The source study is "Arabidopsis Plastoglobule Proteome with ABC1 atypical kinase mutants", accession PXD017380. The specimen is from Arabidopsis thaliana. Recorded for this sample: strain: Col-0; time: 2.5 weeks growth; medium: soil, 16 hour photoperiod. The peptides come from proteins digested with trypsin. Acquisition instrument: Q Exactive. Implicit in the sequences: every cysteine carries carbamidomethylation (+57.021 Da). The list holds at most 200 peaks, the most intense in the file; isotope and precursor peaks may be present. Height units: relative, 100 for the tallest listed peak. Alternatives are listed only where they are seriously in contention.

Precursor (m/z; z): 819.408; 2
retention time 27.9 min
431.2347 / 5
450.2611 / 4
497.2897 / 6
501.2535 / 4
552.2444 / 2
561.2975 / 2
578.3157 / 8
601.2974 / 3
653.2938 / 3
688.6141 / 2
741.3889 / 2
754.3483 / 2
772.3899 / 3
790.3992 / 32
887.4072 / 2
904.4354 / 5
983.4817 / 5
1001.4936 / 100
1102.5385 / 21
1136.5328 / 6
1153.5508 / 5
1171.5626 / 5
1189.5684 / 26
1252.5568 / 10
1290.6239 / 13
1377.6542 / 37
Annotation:
mz,ion
431.2347,b4-H2O
450.2611,y4
501.2535,y9 2+
552.2444,internal PNPDQ
561.2975,y5-NH3
578.3157,y5
653.2938,internal PNPDQT
754.3483,y14-NH3 2+
772.3899,y7-H2O
790.3992,y7
887.4072,y8-NH3
904.4354,y8
983.4817,y9-H2O
1001.4936,y9
1102.5385,y10
1171.5626,y11-H2O
1189.5684,y11
1290.6239,y12
1377.6542,y13
Assignment: LFSTSTPNPDQTTTK
ID confidence: very high
Close rivals: none in contention
Modified residues: none
Formula: C70H112N18O27
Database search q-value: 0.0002
Order taken from the database: L1-F2, P9-D10, T12-K15